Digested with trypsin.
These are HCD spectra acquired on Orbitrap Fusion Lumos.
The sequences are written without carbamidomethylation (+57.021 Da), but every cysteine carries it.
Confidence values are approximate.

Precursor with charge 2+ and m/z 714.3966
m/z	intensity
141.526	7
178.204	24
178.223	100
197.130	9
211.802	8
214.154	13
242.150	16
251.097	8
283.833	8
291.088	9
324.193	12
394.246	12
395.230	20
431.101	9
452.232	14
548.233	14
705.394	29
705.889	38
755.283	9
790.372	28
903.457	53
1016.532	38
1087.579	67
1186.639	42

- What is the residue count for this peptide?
  It has 11 residues.

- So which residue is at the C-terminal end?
  Arginine (R).

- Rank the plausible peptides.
  QLVALLK[GG]DEER
Probability correct: 0.99
Other contenders: none

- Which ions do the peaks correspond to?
    548.233 y4
  790.372 y5
  903.457 y6
  452.232 y6 2+
  1016.532 y7
  1087.579 y8
  1186.639 y9
  242.150 b2
  324.193 b3-NH3
  394.246 b4-H2O
  395.230 b4-NH3
  214.154 a2
  705.394 p-H2O 2+
  705.889 p-NH3 2+

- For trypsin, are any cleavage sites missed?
  No site was missed.

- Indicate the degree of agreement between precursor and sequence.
  Calculated m/z 714.3963 implies an error of +0.5 ppm.

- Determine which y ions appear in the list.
  y4, y5, y6, y7, y8 and y9.

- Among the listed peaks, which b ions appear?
  b2.